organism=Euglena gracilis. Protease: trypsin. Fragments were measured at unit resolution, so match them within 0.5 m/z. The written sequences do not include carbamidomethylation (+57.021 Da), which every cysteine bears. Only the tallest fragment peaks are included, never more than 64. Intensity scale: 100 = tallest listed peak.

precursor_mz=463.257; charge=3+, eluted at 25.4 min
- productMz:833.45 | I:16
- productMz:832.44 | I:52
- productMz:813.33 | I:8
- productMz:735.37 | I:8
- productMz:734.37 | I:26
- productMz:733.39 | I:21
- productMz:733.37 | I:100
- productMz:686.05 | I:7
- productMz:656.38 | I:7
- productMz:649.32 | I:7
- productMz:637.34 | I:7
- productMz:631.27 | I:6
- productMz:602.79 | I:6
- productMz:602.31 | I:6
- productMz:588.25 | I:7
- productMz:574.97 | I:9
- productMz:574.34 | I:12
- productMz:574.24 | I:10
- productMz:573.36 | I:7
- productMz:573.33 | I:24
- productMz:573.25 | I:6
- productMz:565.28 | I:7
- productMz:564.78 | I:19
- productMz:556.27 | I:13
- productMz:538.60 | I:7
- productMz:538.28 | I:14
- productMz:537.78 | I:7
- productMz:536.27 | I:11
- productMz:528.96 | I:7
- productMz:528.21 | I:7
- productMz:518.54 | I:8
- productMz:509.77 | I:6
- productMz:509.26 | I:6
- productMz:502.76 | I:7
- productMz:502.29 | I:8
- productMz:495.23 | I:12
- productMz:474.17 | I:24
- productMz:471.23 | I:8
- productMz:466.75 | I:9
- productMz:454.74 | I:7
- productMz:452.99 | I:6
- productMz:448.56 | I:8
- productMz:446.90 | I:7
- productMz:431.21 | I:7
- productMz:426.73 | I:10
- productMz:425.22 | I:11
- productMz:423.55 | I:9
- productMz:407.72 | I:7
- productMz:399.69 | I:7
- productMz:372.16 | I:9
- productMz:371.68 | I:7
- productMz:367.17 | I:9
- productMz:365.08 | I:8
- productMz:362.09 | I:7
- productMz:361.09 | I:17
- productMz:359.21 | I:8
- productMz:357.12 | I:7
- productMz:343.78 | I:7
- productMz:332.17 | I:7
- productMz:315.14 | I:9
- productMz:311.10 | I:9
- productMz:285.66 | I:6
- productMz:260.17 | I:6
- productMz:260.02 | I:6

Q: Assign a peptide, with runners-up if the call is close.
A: ALEK[+114.0429]VCAELIK
ID confidence: 0.99

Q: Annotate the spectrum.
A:
260.17 y2
367.17 y6(2+)
502.29 y4
537.78 y8(2+)
556.27 b4
564.78 b9(2+)
573.33 y5
602.31 y9(2+)
637.34 b5-H2O
733.37 y6
832.44 y7
833.45 y7+i